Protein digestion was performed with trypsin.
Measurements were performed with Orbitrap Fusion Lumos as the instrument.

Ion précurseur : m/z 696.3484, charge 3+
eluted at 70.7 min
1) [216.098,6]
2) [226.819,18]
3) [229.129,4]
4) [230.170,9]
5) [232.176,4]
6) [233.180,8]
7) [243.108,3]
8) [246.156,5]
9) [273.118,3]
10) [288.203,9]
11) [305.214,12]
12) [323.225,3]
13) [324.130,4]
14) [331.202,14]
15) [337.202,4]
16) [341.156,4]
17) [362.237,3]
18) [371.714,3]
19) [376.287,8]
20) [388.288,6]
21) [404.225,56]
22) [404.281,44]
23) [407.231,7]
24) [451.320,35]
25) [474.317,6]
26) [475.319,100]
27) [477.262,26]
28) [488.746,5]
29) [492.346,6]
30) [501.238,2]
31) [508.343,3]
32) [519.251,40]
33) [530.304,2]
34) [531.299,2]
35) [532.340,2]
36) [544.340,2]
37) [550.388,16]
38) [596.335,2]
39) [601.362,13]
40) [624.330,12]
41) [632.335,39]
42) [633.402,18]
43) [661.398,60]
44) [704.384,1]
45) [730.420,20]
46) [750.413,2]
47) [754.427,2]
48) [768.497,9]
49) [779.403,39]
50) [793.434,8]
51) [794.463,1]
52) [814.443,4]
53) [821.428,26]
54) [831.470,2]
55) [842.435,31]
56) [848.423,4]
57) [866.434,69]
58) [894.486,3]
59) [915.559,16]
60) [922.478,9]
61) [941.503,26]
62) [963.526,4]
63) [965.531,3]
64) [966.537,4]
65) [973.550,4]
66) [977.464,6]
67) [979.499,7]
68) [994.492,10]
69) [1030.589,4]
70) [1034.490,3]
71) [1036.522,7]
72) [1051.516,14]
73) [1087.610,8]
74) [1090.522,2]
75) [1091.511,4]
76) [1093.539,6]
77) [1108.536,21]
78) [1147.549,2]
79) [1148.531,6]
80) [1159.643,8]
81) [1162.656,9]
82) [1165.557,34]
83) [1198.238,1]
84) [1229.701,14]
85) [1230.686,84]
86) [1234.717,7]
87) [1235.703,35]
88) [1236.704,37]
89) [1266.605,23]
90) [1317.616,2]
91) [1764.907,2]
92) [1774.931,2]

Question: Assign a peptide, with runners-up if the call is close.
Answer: (tmtpro)-VAWC(cam)TGGGQSFIDSAAR
Est. probability: 99%

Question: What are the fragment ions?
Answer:
246.156 → y(2) +AR
404.225 → y(4) +SA
519.251 → y(5) +D
632.335 → y(6) +I
779.403 → y(7) +F
866.434 → y(8) +S
994.492 → y(9) +Q
1051.516 → y(10) +G
1108.536 → y(11) +G
1165.557 → y(12) +G
1266.605 → y(13) +T
404.281 → b(1) +(tmtpro)-V
475.319 → b(2) +A
661.398 → b(3) +W
821.428 → b(4) +C(cam)
922.478 → b(5) +T
979.499 → b(6) +G
1036.522 → b(7) +G
1093.539 → b(8) +G
229.129 → y(2)-NH3
501.238 → y(5)-H2O
848.423 → y(8)-H2O
977.464 → y(9)-NH3
488.746 → y(9)-H2O^2+
1034.490 → y(10)-NH3
1090.522 → y(11)-H2O
1091.511 → y(11)-NH3
1147.549 → y(12)-H2O
1148.531 → y(12)-NH3
376.287 → a(1)
633.402 → a(3)
793.434 → a(4)
894.486 → a(5)
216.098 → internal QS
243.108 → internal GGQ
273.118 → internal GQS
305.214 → tag ion
Looks chimeric with: (tmtpro)-GDFAFVK(tmtpro), 2+, precursor 696.41. Ions: y(1) 451.320, b(2) 477.262, y(2) 550.388, b(3) 624.330, y(4) 768.497, b(5) 842.435, y(5) 915.559, b(6) 941.503, y(6) 1030.589